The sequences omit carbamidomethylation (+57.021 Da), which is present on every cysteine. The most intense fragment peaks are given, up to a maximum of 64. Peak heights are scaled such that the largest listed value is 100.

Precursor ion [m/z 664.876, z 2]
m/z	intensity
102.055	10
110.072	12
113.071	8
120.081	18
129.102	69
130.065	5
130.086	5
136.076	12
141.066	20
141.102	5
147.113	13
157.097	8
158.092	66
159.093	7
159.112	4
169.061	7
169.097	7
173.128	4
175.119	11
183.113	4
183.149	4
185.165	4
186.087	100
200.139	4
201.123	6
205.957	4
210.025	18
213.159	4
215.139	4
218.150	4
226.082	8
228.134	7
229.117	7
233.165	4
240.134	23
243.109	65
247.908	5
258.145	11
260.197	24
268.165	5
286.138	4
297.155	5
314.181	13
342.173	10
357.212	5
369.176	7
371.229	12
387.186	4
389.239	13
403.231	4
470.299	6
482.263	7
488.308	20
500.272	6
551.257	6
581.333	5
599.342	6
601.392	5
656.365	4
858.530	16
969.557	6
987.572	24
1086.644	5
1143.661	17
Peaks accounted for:
260.197	y2
389.239	y3
488.308	y4
601.392	y5
858.530	y8
987.572	y9
1086.644	y10
1143.661	y11
186.087	b2
243.109	b3
342.173	b4
371.229	y3-H2O
470.299	y4-H2O
969.557	y9-H2O
599.342	y12-NH3^2+
169.061	b2-NH3
226.082	b3-NH3
158.092	a2
314.181	a4
656.365	precursor-NH3^2+
129.102	int GV-CO
157.097	int GV
173.128	int SL-CO
183.113	int SL-H2O
185.165	int IV-CO
201.123	int SL
213.159	int IV
228.134	int AGV
229.117	int VE
240.134	int EK-H2O
258.145	int EK
286.138	int GVE
357.212	int VEK
387.186	int EGSL
102.055	Imm-E
Peptide candidates:
- NAGVEGSLIVEKI (99%)
Mods: none
Chemical formula: C58H101N15O20
Monoisotopic mass: 1327.7347 Da
Cleavages seen: 8 of 12
Organism: Homo sapiens

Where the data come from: The material is from Homo sapiens. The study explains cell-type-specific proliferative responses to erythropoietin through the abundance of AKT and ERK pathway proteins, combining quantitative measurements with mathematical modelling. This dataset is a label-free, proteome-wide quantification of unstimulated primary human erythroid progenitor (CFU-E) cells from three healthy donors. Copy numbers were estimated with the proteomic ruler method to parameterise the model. Recorded for this sample: strain: primary erythroid progenitor (CFU-E) cells; material: whole cell lysate; clinical group: healthy donor; treatment: unstimulated, growth factor deprived; method: label-free LC-MS/MS, Q Exactive. The data were collected using HCD fragmentation.